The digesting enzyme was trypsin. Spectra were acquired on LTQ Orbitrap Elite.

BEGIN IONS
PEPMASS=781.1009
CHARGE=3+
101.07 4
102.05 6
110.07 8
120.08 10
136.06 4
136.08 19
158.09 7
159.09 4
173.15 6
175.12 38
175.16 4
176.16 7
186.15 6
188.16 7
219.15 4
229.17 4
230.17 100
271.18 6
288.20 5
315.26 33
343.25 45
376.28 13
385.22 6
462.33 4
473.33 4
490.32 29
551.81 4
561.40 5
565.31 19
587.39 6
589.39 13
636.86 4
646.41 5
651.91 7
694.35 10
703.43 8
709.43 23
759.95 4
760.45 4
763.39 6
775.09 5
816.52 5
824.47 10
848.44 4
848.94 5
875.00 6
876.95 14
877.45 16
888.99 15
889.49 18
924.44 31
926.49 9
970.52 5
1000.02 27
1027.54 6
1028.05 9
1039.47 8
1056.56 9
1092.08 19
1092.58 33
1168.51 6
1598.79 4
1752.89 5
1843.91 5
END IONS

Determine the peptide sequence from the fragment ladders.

The neutral mass calculated from the precursor m/z 781.1009 and charge 3+ is 2340.281 Da.

Take water plus a proton (19.018) as the start and read the y series from the C-terminus:
y1 175.12: +156.10 = R
y2 288.20: +113.08 = L/I
y4 565.31: +277.11 = a gap (could be N + Y, in either order)
y5 694.35: +129.04 = E
y7 924.44: +230.09 = a gap (could be E + T, or M + V, in either order)
y8 1039.47: +115.03 = D
y9 1168.51: +129.04 = E
y? 1752.89: +584.38 = a gap of unknown composition
What remains between the final y ion and the whole peptide (MH+)? 588.40 = a gap of unknown composition

From the N-terminus, the b series, with one proton (1.007) as its origin:
b1 343.25: +342.24 = L/I with the terminal +229.16
b2 490.32: +147.07 = F
b3 589.39: +99.07 = V
b4 646.41: +57.02 = G
b5 703.43: +57.02 = G
b6 816.52: +113.09 = L/I

From b 816.52, y 1168.51 and the neutral mass: 357.27 = K(+229.16)

Partial sequence: [TMT6plex]-LFVGGLK[TMT6plex]ED[230.09 Da]E[277.11 Da]LR. I and L are not distinguished.

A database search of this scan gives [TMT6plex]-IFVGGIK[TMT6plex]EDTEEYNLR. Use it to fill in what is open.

230.09 Da is TE, whose residues add up to 230.090.
277.11 Da is YN, whose residues add up to 277.106.
Peptide mass: 2340.273 Da (calculated).

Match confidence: 99%
What each peak is: 175.12 [y1], 288.20 [y2], 565.31 [y4], 694.35 [y5], 924.44 [y7], 1039.47 [y8], 1168.51 [y9], 763.39 [y10++], 848.44 [y12++], 1752.89 [y13], 876.95 [y13++], 926.49 [y14++], 1000.02 [y15++], 343.25 [b1], 490.32 [b2], 589.39 [b3], 646.41 [b4], 703.43 [b5], 816.52 [b6], 587.39 [b7++], 651.91 [b8++], 709.43 [b9++], 759.95 [b10++], 824.47 [b11++], 888.99 [b12++], 970.52 [b13++], 1027.54 [b14++], 158.09 [y1-NH3], 271.18 [y2-NH3], 385.22 [y3-NH3], 315.26 [a1], 462.33 [a2], 561.40 [a3], 775.09 [precursor-H2O+++], 102.05 [immonium E], 120.08 [immonium F], 136.08 [immonium Y], 230.17 [whole tag], 760.45 [b10++ isotope], 848.94 [y12++ isotope], 877.45 [y13++ isotope], 889.49 [b12++ isotope], 1028.05 [b14++ isotope]